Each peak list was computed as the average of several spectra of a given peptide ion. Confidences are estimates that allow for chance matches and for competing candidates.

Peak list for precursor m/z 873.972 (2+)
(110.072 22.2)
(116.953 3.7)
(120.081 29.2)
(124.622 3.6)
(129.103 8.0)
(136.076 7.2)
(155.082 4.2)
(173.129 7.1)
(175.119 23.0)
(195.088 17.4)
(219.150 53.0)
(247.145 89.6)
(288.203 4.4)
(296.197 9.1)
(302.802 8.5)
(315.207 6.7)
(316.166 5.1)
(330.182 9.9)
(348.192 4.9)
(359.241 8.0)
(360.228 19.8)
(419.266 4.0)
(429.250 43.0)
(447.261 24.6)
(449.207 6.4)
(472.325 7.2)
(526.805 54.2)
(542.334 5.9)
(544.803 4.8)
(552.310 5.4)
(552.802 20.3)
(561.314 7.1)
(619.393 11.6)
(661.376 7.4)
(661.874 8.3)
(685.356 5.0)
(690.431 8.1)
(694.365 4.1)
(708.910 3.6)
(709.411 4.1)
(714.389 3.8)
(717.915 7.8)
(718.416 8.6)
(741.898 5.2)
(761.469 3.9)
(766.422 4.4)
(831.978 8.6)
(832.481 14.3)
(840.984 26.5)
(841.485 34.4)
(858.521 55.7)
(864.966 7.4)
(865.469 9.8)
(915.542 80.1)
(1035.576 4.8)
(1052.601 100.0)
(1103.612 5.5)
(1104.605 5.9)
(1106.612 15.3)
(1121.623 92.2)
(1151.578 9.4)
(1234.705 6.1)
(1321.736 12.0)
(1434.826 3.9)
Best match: FVISLC[Dioxidation]HGPAAFLALR
Confidence: confident, 99%
Alternative assignments: -
Modified residues: dioxidation on C6 | Chemical formula: C81H127N21O20S | Calculated monoisotopic mass: 1745.9287 Da | Matched intensity: 64% | Bonds covered: 13 of 15 | Organism: Escherichia coli
Peak identities: {"immonium H": 110.072, "immonium F": 120.081, "internal-GP": 155.082, "y1": 175.119, "internal-HG": 195.088, "a2": 219.150, "b2": 247.145, "y2": 288.203, "y3": 359.241, "b3": 360.228, "a4": 419.266, "b4-H2O": 429.250, "b4": 447.261, "internal-ISLC[Dioxidation]": 449.207, "y4": 472.325, "y10++": 526.805, "b5-H2O": 542.334, "y5": 619.393, "y13-H2O++": 685.356, "y6": 690.431, "y13++": 694.365, "y14-H2O++": 741.898, "y7": 761.469, "y8": 858.521, "prec-H2O++": 864.966, "prec-H2O++ iso1": 865.469, "y9": 915.542, "y10-NH3": 1035.576, "y10": 1052.601}

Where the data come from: The sample was taken from Escherichia coli. MS2 fragmentation method: HCD.